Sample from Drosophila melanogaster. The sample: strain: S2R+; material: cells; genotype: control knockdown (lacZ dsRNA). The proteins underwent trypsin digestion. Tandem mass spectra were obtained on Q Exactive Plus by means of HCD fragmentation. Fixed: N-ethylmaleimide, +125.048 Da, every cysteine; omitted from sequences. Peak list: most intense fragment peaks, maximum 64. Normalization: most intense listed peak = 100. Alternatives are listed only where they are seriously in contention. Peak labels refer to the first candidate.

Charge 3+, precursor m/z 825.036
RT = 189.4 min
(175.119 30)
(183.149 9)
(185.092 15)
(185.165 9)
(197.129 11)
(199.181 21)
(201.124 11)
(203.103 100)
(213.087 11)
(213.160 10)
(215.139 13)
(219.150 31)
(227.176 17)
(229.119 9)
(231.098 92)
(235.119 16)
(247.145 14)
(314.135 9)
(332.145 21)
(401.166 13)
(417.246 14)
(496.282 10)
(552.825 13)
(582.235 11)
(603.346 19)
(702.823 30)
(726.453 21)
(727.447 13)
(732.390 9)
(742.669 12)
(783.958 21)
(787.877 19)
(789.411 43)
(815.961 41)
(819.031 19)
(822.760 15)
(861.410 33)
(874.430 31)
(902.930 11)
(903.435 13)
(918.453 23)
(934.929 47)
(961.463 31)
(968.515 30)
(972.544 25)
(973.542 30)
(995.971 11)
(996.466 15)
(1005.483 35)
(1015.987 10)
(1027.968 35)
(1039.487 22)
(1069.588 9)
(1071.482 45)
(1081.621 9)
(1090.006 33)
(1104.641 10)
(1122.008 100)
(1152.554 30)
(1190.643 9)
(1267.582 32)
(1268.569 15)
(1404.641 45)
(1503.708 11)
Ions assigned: 175.119 = y1 | 417.246 = y3 | 603.346 = y5 | 732.390 = y6 | 789.411 = y7 | 918.453 = y8 | 1005.483 = y9 | 1152.554 = y10 | 1267.582 = y11 | 1404.641 = y12 | 702.823 = y12++ | 1503.708 = y13 | 787.877 = y14++ | 861.410 = y15++ | 934.929 = y16++ | 1027.968 = y17++ | 1071.482 = y18++ | 1122.008 = y19++ | 231.098 = b2 | 332.145 = b3 | 902.930 = y16-CH4SO++ | 995.971 = y17-CH4SO++ | 1039.487 = y18-CH4SO++ | 1090.006 = y19-CH4SO++ | 213.087 = b2-H2O | 314.135 = b3-H2O | 401.166 = b4-H2O | 203.103 = a2 | 819.031 = parent-H2O+++ | 185.165 = VL-CO internal | 213.160 = VL internal | 903.435 = y16-CH4SO++ iso1 | 996.466 = y17-CH4SO++ iso1
Top hit: TETSWM[Oxidation]FAVHDFSEGESVLER
Certainty: 0.99
Other candidates: none
Mods: oxidation on M6
Calculated mass: 2472.0904 Da
Cleavages seen: 17 of 20
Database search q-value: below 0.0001
Residues the ladder does not order: T1-E2, S17-V18, L19-E20